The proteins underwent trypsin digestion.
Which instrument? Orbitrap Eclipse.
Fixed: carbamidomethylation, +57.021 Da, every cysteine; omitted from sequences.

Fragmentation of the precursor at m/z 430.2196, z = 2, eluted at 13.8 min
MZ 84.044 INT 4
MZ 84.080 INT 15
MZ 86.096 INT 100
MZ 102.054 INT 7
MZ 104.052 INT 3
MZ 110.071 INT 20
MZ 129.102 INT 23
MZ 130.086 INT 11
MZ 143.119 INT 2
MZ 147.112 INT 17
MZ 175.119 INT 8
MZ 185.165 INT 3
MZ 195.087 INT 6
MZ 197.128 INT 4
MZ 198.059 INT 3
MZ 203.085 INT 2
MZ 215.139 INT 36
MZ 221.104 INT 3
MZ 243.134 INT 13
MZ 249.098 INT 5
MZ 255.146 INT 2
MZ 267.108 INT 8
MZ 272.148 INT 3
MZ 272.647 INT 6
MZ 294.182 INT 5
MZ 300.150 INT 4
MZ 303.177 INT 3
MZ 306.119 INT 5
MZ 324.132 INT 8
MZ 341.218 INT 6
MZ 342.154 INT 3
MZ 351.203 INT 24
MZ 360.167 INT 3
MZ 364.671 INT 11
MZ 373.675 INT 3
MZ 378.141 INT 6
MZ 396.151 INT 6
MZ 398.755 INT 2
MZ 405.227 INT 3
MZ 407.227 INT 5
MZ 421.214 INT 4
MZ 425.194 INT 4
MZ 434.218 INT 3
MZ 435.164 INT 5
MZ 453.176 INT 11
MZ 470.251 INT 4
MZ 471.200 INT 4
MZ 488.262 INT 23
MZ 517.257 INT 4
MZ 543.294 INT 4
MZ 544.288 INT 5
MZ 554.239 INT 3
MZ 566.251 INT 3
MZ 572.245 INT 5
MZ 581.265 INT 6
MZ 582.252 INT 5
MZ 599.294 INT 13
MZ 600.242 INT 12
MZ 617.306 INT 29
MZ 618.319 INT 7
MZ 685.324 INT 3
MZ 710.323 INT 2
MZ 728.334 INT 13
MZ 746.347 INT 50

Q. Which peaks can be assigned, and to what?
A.
immonium L/I 86.096
y6 746.347
a2 215.139
y5 617.306
y3 351.203
y1-H2O 129.102
y4 488.262
immonium H 110.071
y1 147.112
immonium K-NH3 84.080
y6-H2O 728.334
y5-H2O 599.294
b2 243.134
EEHG internal 453.176
y6-H2O++ 364.671
y1-NH3 130.086
EHG internal 324.132
EH internal 267.108
immonium E 102.054
HG internal 195.087
EEH internal 396.151
EEH-H2O internal 378.141
EHG-H2O internal 306.119
y2 294.182
EH-H2O internal 249.098
immonium E-H2O 84.044
EHGF internal 471.200
prec-H2O++ 421.214
y4-H2O 470.251
y5-H2O++ 300.150
b5 566.251
HGF internal 342.154
y6++ 373.675

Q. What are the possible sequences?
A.
1) LEEHGFK	99%

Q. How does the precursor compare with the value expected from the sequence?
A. The calculated m/z comes out at 430.2191, for an error of +1.3 ppm.

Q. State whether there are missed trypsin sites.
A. It has none.

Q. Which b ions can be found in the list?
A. b2 and b5.

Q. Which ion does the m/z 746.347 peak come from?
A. m/z 746.347: y6, the last 6 residues (EEHGFK), charge 1+.